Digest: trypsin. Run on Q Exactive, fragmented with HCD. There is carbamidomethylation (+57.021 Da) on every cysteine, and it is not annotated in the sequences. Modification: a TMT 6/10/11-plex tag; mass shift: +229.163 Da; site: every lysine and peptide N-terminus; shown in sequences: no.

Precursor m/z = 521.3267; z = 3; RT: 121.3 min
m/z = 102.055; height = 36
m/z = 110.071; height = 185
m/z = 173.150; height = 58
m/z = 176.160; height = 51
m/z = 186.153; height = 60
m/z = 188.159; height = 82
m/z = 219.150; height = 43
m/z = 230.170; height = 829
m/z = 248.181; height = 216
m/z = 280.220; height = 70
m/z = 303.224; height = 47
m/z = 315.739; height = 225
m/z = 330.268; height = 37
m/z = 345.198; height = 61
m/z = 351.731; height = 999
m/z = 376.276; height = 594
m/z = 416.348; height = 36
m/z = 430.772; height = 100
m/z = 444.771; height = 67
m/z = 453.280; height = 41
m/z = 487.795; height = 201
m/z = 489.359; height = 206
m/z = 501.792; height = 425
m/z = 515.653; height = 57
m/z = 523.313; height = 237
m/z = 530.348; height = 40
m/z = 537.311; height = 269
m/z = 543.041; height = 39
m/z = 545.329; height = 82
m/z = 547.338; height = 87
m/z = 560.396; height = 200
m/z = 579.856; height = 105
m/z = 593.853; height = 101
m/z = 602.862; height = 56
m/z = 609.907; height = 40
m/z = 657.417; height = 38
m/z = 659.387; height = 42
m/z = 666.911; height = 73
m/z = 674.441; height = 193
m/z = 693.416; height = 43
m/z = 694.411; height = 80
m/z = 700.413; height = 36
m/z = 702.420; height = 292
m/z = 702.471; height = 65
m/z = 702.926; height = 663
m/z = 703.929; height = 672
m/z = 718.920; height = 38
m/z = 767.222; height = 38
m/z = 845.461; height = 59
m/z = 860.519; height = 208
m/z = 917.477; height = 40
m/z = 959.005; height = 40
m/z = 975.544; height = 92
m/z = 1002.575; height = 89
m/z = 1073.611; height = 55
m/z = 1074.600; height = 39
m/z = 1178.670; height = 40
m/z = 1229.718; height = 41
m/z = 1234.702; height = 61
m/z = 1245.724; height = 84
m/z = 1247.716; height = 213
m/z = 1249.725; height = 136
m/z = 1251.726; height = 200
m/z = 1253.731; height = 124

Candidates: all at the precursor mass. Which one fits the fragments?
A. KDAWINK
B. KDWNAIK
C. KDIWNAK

Answer: B
Matching b and y ions: 7 for A, 13 for B and 7 for C.

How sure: 0.99
Fragment annotation: {"whole tag": 230.170, "b2^2": 351.731, "y1": 376.276, "b3^2": 444.771, "y2": 489.359, "b4^2": 501.792, "precursor-NH3^3": 515.653, "b5^2": 537.311, "y3": 560.396, "b6^2": 593.853, "y4-NH3": 657.417, "y4": 674.441, "y5": 860.519, "y6": 975.544, "b4": 1002.575, "b5": 1073.611, "b5 iso1": 1074.600}